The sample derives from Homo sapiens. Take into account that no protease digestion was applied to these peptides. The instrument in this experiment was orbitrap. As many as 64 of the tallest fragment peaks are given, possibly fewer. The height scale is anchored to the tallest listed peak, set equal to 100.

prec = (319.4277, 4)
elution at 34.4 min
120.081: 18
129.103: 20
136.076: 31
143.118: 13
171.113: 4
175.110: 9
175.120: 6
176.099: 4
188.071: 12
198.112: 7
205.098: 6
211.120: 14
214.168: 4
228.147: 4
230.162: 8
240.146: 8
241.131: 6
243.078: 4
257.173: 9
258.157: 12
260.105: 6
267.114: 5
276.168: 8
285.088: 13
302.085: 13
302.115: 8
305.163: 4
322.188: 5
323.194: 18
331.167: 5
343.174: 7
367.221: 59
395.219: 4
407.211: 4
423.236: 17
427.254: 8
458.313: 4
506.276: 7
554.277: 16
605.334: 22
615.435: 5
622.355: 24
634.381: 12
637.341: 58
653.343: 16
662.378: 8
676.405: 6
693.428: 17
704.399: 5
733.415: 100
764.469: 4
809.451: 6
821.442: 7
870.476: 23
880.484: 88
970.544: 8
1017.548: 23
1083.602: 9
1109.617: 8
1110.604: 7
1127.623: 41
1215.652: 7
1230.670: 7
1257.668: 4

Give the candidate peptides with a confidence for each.
RTHARVMTRF (prob. 99%)

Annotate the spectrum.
[(322.188, "y2 +RF"), (423.236, "y3 +T"), (554.277, "y4 +M"), (653.343, "y5 +V"), (809.451, "y6 +R"), (880.484, "y7 +A"), (1017.548, "y8 +H"), (258.157, "b2 +RT"), (395.219, "b3 +H"), (198.112, "b3^2"), (622.355, "b5 +AR"), (1109.617, "b9"), (305.163, "y2-17"), (240.146, "b2-18"), (241.131, "b2-17"), (605.334, "b5-17"), (704.399, "b6-17"), (230.162, "a2"), (367.221, "a3"), (120.081, "imm(F)")]

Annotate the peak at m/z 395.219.
The ion b3 accounts for m/z 395.219: the first 3 residues (RTH), charge 1+.

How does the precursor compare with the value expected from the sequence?
Since the calculated m/z is 319.4279, the error works out to -0.7 ppm.

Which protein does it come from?
Protein transport protein Sec16A (SEC16A, O15027), residues 1656 to 1665.